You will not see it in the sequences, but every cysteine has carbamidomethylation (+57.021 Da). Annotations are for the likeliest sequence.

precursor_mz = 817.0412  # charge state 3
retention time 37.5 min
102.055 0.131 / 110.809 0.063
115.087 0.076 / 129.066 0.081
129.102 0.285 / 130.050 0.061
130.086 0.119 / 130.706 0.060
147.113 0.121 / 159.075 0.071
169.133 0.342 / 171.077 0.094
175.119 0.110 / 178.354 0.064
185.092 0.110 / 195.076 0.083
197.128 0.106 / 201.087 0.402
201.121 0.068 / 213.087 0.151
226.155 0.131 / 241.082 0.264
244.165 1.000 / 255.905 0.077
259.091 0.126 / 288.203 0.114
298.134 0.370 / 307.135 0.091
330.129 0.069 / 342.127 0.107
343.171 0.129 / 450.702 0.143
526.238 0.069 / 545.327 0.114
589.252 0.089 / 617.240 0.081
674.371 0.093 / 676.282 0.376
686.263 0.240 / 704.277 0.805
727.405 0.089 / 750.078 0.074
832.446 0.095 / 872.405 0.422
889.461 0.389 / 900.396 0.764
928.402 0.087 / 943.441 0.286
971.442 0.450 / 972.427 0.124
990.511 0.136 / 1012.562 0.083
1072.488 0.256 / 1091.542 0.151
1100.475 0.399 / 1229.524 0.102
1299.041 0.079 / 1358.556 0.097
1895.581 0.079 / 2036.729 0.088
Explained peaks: y1 at 147.113, y2 at 244.165, y5 at 545.327, y6 at 674.371, y8 at 832.446, y9 at 889.461, y10 at 990.511, b3 at 343.171, b5 at 617.240, b6 at 704.277, b8 at 900.396, b8^2 at 450.702, b9 at 971.442, b10 at 1100.475, b11 at 1229.524, b12 at 1358.556, y1-18 at 129.102, y1-17 at 130.086, y2-18 at 226.155, b6-18 at 686.263, a5 at 589.252, a6 at 676.282, a8 at 872.405, a9 at 943.441, a10 at 1072.488, internal-TG at 159.075, internal-PV-28 at 169.133, internal-SP at 185.092, internal-PV at 197.128, internal-AE at 201.087, internal-EE-18 at 241.082, internal-EE at 259.091, internal-AEE at 330.129, imm E at 102.055
Matches:
1) RADNCSPVAEEETTGSAESTLPK (99%)
PTMs: only the fixed ones
Molecular formula: C98H161N29O42S
Calculated mass: 2448.1075 Da
Error: -2.3 ppm
Explained intensity: 77%
Neutral mass: 2448.102 Da
Residues whose order the peaks leave open: R1-D3, N4-C5, P7-V8, S16-A17, S19-L21

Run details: The origin of the sample is Homo sapiens. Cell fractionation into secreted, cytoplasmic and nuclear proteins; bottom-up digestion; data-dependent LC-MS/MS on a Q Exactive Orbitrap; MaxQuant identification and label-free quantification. Experimental condition: strain: primary human umbilical vein endothelial cells (HUVEC); material: cells; extract: nuclear protein fraction; treatment: untreated control; method: Q Exactive, data-dependent label-free. The digestion used trypsin. Frag. method: HCD.